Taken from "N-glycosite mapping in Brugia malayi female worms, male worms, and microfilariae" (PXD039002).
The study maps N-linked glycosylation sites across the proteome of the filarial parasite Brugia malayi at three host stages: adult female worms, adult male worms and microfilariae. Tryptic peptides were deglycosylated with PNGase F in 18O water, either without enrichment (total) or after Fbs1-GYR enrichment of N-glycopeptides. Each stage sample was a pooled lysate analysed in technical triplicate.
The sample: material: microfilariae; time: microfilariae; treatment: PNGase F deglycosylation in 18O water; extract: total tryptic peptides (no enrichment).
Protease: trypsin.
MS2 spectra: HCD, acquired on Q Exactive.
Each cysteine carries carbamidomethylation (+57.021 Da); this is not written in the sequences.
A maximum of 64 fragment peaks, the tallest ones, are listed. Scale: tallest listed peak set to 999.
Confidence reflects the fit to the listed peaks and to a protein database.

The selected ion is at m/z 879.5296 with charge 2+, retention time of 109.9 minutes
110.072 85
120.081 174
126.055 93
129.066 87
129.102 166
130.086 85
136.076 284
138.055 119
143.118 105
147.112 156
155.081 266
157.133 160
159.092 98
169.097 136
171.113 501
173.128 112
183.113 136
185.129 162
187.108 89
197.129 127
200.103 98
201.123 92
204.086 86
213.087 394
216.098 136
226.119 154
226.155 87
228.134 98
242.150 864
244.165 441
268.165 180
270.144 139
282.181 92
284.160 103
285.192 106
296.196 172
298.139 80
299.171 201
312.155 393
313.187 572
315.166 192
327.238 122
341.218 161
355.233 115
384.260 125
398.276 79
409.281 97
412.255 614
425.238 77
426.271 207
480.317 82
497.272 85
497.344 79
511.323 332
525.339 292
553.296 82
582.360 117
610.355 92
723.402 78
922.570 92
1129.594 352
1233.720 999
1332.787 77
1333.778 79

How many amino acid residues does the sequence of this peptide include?
Residues: 18.

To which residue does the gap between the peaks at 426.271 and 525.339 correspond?
It works out to 99.068, which fits valine (V) (residue mass 99.068).

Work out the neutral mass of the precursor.
From (m/z − 1.00728) × 2 we get 1757.045 Da.

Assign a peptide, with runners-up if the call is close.
IGAIAVPDVIQVAPGLPK (confidence 0.99)

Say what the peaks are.
1233.720	y12
242.150	b3
412.255	internal-IQVA
313.187	internal-GAIA
171.113	b2
244.165	y2
312.155	internal-VPD
511.323	y5
525.339	b6
426.271	b5
299.171	internal-QVA
268.165	internal-AVP
129.102	y1-H2O
341.218	internal-VIQ
147.112	y1
226.119	internal-APG
327.238	a4
582.360	y6
355.233	b4
143.118	a2
922.570	y9
226.155	y2-H2O
130.086	y1-NH3
553.296	internal-PDVIQ
398.276	a5
497.344	a6
1332.787	y13
425.238	internal-PDVI